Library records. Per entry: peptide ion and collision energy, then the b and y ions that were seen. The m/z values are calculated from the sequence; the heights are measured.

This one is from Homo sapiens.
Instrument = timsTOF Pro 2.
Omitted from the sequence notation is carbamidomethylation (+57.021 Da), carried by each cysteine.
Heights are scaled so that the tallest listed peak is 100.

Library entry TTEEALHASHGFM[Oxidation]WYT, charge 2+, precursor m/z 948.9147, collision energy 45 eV
	469.208;72 = y3+
	616.244;88 = y4+
	645.309;66 = b6+
	782.368;52 = b7+
	940.437;48 = b9+
	1077.496;91 = b10+
	1115.462;78 = y9+
	1134.517;36 = b11+
	1252.520;48 = y10+
	1614.701;100 = b14+

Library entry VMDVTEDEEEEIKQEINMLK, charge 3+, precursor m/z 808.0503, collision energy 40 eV
	346.143;33 = b3+
	445.212;35 = b4+
	505.280;11 = y4+
	546.259;28 = b5+
	558.826;55 = y9++
	618.364;35 = y5+
	747.407;46 = y6+
	790.329;35 = b7+
	816.911;51 = y13++
	838.372;52 = b14++
	874.425;31 = y14++
	938.946;28 = y15++
	989.470;80 = y16++
	1003.560;24 = y8+
	1039.004;37 = y17++
	1096.517;100 = y18++
	1116.645;29 = y9+
	1138.519;39 = b19++
	1162.038;38 = y19++
	1374.730;43 = y11+

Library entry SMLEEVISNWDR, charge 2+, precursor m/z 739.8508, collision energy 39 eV
	590.249;42 = b5+
	590.268;53 = y4+
	677.300;97 = y5+
	689.317;29 = b6+
	790.384;100 = y6+
	889.434;31 = b8+
	889.453;58 = y7+
	1018.495;16 = y8+
	1147.538;42 = y9+
	1260.622;36 = y10+

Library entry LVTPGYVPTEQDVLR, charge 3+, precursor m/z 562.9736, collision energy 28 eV
	288.203;30 = y2+
	468.282;17 = b5+
	479.254;77 = y8++
	502.298;24 = y4+
	528.788;33 = y9++
	630.357;32 = y5+
	631.345;100 = b6+
	687.357;25 = y12++
	730.413;21 = b7+
	737.880;32 = y13++
	759.400;41 = y6+
	787.415;33 = y14++
	827.466;22 = b8+
	860.447;54 = y7+
	957.500;38 = y8+
	1219.632;31 = y10+

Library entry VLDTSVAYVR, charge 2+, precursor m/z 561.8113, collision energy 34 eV
	328.187;58 = b3+
	437.251;98 = y3+
	508.288;56 = y4+
	607.356;57 = y5+
	694.388;48 = y6+
	795.436;100 = y7+
	910.463;87 = y8+
	948.504;38 = b9+
	1023.547;57 = y9+

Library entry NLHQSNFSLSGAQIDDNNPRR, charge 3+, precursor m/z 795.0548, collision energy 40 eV
	365.193;100 = b3+
	386.196;68 = y6++
	493.252;33 = b4+
	564.281;40 = y9++
	580.284;22 = b5+
	599.800;5 = y10++
	628.311;38 = y11++
	628.805;39 = b12++
	656.359;37 = y5+
	671.827;39 = y12++
	692.834;47 = b13++
	694.327;44 = b6+
	728.369;39 = y13++
	771.885;50 = y14++
	841.395;45 = b7+
	845.419;39 = y15++
	886.413;43 = y7+
	902.440;44 = y16++
	928.427;29 = b8+
	945.956;52 = y17++
	1009.986;83 = y18++
	1078.515;33 = y19++
	1127.555;7 = y9+
	1256.602;72 = b12+
	1497.745;48 = b14+

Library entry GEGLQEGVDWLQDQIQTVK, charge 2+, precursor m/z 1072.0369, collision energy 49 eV
	246.181;70 = y2+
	347.229;76 = y3+
	357.177;58 = b4+
	475.287;52 = y4+
	614.278;90 = b6+
	671.299;89 = b7+
	716.430;47 = y6+
	770.368;69 = b8+
	831.457;39 = y7+
	885.395;12 = b9+
	959.516;65 = y8+
	1071.474;100 = b10+
	1072.600;60 = y9+
	1184.558;42 = b11+
	1258.679;66 = y10+
	1373.706;73 = y11+
	1529.796;49 = y13+